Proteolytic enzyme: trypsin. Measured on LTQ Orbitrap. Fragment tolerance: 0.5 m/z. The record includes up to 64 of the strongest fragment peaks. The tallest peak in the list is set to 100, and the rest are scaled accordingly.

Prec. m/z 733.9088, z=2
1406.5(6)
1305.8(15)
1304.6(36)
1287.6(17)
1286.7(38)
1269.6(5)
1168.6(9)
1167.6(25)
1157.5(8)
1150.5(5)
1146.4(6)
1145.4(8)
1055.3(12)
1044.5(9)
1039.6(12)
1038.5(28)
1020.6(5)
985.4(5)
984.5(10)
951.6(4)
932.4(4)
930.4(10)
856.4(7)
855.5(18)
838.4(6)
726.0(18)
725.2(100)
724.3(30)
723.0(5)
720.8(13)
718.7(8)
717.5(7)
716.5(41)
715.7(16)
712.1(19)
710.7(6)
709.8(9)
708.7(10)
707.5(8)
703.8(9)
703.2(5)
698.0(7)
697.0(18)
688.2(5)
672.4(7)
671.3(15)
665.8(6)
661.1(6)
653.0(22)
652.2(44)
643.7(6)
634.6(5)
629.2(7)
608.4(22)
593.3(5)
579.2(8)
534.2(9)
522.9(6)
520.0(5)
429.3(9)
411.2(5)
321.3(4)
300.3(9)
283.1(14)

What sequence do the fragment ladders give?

The neutral mass is 1465.803 Da for the 2+ precursor at m/z 733.9088.

In the y series, reading runs from the C-terminus and begins at water plus a proton (19.018):
y 838.4: +819.4 = a gap, left open
y 951.6: +113.2 = L/I
y 1038.5: +86.9 = S
y 1167.6: +129.1 = E
y 1304.6: +137.0 = H
Going from the last y ion to the whole peptide (MH+): 162.2 = a gap, left open

Reading the b ions from the N-terminus, with a proton (1.007) as the start:
b2 300.3: +299.3 = a gap (could be L/I + W, in either order)
b3 429.3: +129.0 = E
b5 629.2: +199.9 = a gap (could be A + E, or L/I + S, or T + V, in either order)
b 930.4: +301.2 = a gap (could be D + W, in either order)
b 1044.5: +114.1 = N
b 1157.5: +113.0 = L/I
b 1286.7: +129.2 = E
Remaining mass between the last b ion and MH+ - H2O: 162.1 = a gap, left open

What the steps support is <gap 162.2>HESL<gap 301.2>NLE<gap 162.1>; they leave the rest open. L is written for L/I.

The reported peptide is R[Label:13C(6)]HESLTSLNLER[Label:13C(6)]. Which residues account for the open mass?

The gap of 162.2 is R[Label:13C(6)], calculated 162.121.
The gap of 301.2 is TSL, calculated 301.164.
The gap of 162.1 is R[Label:13C(6)], calculated 162.121.
Its calculated mass is 1465.804 Da, and the precursor gives 1465.803.

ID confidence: 0.99
Marked peaks:
  725.2 precursor-H2O++
  1286.7 b11+
  1304.6 y11+
  1038.5 y9+
  1167.6 y10+
  283.1 b2-NH3+
  1039.6 y9+ M+1
  930.4 b8+
  1044.5 b9+
  1168.6 y10+ M+1
  300.3 b2+
  429.3 b3+
  1157.5 b10+
  579.2 b10++
  629.2 b5+
  838.4 y7+
  1020.6 y9-H2O+
  411.2 b3-H2O+
  1150.5 y10-NH3+
  1269.6 b11-NH3+
  951.6 y8+